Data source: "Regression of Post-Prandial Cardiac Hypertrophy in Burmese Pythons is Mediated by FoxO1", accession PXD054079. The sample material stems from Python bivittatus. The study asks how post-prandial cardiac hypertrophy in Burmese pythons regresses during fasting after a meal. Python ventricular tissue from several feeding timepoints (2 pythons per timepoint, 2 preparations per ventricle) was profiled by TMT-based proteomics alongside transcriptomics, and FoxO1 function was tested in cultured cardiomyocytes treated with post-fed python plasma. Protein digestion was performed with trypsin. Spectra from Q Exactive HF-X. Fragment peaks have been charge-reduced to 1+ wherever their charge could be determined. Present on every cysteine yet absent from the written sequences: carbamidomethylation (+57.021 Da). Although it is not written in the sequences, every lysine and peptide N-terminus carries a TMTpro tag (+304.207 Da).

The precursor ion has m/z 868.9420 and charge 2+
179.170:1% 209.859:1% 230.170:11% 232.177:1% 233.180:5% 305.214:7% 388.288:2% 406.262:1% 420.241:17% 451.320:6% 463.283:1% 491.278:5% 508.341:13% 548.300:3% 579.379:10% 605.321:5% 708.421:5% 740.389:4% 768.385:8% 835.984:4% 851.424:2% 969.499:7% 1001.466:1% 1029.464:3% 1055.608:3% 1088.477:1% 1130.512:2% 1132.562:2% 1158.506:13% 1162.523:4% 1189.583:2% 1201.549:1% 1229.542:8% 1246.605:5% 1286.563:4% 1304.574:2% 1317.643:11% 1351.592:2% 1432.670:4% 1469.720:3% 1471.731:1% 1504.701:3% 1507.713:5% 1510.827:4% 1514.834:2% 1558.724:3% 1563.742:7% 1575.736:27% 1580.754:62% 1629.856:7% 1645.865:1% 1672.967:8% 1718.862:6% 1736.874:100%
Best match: DAGGYTCEAGK
Est. probability: 99%
Modifications: only the fixed ones
Formula: C61[13C]14H119N15[15N]4O25S
Error: -0.1 ppm
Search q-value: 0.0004
From protein: non-specific serine/threonine protein kinase (LOC103055966, A0A9F2RC33)
Organism: Python bivittatus
Observed mass: 1735.869 Da
Ions assigned:
179.170:1%(?) 209.859:1%(?) 230.170:11%(?) 232.177:1%(?) 233.180:5%(?) 305.214:7%(whole tag) 388.288:2%(?) 406.262:1%(?) 420.241:17%(b1) 451.320:6%(y1) 463.283:1%(a2) 491.278:5%(b2) 508.341:13%(y2) 548.300:3%(b3) 579.379:10%(y3) 605.321:5%(b4) 708.421:5%(y4) 740.389:4%(a5) 768.385:8%(b5) 835.984:4%(?) 851.424:2%(b6-H2O) 969.499:7%(y6) 1001.466:1%(a7) 1029.464:3%(b7) 1055.608:3%(?) 1088.477:1%(?) 1130.512:2%(a8) 1132.562:2%(y7) 1158.506:13%(b8) 1162.523:4%(?) 1189.583:2%(y8) 1201.549:1%(a9) 1229.542:8%(b9) 1246.605:5%(y9) 1286.563:4%(b10) 1304.574:2%(?) 1317.643:11%(y10) 1351.592:2%(?) 1432.670:4%(?) 1469.720:3%(?) 1471.731:1%(?) 1504.701:3%(?) 1507.713:5%(?) 1510.827:4%(?) 1514.834:2%(?) 1558.724:3%(?) 1563.742:7%(?) 1575.736:27%(?) 1580.754:62%(?) 1629.856:7%(?) 1645.865:1%(?) 1672.967:8%(?) 1718.862:6%(?) 1736.874:100%(precursor)